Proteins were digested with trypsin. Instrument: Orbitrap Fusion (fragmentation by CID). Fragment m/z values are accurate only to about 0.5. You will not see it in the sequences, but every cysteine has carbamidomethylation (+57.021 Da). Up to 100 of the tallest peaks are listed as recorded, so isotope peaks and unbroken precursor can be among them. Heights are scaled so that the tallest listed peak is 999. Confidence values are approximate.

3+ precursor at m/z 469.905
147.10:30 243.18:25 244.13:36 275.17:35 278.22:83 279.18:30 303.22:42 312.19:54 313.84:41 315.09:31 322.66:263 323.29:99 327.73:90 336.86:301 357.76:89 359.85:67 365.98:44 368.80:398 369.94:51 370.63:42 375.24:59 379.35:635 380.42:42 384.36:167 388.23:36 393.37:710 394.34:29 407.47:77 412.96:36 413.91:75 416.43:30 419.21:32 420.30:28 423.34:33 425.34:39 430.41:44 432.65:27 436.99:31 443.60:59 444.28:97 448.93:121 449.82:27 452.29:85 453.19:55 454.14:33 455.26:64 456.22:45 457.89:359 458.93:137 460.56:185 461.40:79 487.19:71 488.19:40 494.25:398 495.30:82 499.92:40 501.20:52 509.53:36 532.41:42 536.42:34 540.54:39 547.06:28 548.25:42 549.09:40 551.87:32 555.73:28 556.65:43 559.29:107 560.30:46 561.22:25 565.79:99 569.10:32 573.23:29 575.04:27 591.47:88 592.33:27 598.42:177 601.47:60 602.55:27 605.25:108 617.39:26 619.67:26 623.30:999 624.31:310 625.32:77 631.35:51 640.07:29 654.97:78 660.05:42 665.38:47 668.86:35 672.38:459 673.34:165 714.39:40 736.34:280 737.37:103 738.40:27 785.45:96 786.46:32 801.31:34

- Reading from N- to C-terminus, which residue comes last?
  That is lysine (K).

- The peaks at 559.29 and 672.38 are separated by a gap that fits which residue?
  The two peaks differ by 113.09; this matches leucine or isoleucine (L/I), residue mass 113.08.

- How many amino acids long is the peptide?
  It contains 12 residues.

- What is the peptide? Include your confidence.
  ASRDELLESEMK [99%]

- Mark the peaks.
  y1 = 147.10, y2 = 278.22, b6-H2O^2 = 327.73, b6^2 = 336.86, y6^2 = 368.80, b7-H2O^2 = 384.36, b7^2 = 393.37, b8-H2O^2 = 448.93, b8^2 = 457.89, y4 = 494.25, y4 13C = 495.30, b5 = 559.29, b5 13C = 560.30, b10^2 = 565.79, y5-H2O = 605.25, y5 = 623.30, y5 13C = 624.31, b6 = 672.38, b6 13C = 673.34, y6 = 736.34, y6 13C = 737.37, b7 = 785.45, b7 13C = 786.46

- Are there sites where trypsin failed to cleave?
  Cleavage was missed after R3, for a total of 1.